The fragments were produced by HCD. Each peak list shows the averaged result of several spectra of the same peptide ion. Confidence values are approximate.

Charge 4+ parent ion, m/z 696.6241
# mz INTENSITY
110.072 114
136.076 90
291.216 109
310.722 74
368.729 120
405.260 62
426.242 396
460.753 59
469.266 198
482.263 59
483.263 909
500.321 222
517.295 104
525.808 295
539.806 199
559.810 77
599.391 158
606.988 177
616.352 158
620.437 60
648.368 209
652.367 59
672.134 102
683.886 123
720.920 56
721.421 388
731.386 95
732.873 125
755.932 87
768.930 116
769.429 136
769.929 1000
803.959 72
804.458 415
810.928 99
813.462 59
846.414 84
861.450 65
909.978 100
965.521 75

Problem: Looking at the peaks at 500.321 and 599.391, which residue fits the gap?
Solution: The residue matching the gap of 99.070 is valine (V), residue mass 99.068.

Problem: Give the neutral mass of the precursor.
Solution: Neutral mass = 4 × (m/z − 1.00728) = 2782.467 Da.

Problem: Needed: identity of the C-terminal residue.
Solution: Lysine, written K.

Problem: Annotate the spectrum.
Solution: 291.22 [y1], 405.26 [y2], 731.39 [y4], 846.41 [y5], 559.81 [y6²⁺], 616.35 [y7²⁺], 721.42 [y9²⁺], 500.32 [b3], 599.39 [b4], 368.73 [b5²⁺], 426.24 [b6²⁺], 965.52 [b7], 483.26 [b7²⁺], 539.81 [b8²⁺], 755.93 [y10-H3PO4²⁺], 804.46 [y11-H3PO4²⁺], 672.13 [p-H3PO4⁴⁺], 110.07 [Imm-H], 136.08 [Imm-Y]

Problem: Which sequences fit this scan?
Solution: (+144.10)-IIEVHDNIPS(+79.97)PIIK(+144.10)DYYNK(+144.10)
Chance of being right: 99%

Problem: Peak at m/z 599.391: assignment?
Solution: Ion b4 is the peak at m/z 599.391: the first 4 residues (IIEV), charge 1+.

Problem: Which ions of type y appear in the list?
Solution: y1, y2, y4, y5, y6, y7 and y9.